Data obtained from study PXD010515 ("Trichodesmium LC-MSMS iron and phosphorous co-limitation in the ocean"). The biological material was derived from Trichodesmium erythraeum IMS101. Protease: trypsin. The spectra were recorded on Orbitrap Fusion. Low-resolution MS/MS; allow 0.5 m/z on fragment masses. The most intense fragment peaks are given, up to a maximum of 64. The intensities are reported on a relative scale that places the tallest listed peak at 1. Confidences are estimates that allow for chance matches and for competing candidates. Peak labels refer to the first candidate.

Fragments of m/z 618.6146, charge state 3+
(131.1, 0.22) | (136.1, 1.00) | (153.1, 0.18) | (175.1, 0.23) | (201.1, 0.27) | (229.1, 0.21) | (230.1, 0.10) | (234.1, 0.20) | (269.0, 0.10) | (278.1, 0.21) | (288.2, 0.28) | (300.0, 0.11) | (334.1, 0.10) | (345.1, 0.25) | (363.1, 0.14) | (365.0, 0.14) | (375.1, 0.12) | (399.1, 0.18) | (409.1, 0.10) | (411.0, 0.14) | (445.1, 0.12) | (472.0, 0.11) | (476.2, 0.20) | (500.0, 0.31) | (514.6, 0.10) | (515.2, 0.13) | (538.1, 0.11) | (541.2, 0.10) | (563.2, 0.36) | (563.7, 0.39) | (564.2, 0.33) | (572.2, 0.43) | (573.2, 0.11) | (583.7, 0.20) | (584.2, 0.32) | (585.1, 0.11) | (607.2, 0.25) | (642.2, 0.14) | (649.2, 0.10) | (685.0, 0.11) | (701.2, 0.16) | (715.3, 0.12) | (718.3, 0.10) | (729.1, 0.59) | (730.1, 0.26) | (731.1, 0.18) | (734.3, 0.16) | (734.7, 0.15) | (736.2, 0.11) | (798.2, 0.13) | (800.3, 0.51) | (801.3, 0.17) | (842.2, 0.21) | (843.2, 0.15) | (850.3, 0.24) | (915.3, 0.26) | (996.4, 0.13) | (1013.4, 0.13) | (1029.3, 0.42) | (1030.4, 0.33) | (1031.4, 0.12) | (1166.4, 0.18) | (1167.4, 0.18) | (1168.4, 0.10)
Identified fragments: 175.1 is y1+ +R, 409.1 is y3+ +AY, 572.2 is y4+ +Y, 701.2 is y5+ +E, 800.3 is y6+ +V, 915.3 is y7+ +D, 1029.3 is y8+ +N, 515.2 is y8++, 1166.4 is y9+ +H, 584.2 is y9++, 649.2 is y10++ +M, 734.3 is y12++ +AV, 642.2 is b12++, 131.1 is a2+, 136.1 is immonium Y, 573.2 is y4+ isotope, 801.3 is y6+ isotope, 1030.4 is y8+ isotope
Sequence: SAPMAVMHNDVEYAYR (99%)
PTMs: none
Elemental formula: C80H120N22O25S2
Precursor error: -0.9 ppm
Explained intensity: 37%
Organism: Trichodesmium erythraeum
Stretches of unproven order: S1-M4, A5-V6, A14-Y15